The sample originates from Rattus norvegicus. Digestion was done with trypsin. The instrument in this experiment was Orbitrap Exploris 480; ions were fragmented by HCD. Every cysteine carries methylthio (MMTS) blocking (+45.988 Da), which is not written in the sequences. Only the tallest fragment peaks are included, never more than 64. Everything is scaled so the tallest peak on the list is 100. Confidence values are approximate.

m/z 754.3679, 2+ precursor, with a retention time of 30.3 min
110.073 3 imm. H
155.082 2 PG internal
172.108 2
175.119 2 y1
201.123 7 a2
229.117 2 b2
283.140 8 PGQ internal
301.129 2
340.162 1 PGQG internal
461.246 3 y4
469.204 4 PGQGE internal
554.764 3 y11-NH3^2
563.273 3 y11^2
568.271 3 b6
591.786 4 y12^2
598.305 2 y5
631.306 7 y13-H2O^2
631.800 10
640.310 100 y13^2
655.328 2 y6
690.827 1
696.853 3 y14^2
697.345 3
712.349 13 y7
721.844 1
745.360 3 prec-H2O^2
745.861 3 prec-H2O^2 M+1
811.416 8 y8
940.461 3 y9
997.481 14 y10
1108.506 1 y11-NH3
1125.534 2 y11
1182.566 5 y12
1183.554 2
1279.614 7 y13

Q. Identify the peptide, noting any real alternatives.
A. DLPGQGEVGGHSQAR 99%

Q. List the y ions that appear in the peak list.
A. y1, y4, y5, y6, y7, y8, y9, y10, y11, y12, y13 and y14.

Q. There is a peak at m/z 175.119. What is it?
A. The ion y1 gives the peak at m/z 175.119; it corresponds to the last residue (R), charge 1+.

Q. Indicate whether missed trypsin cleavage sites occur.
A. None were missed.

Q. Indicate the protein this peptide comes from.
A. Tankyrase 1 binding protein 1 (Tnks1bp1, D3ZF26), residues 1215 to 1229.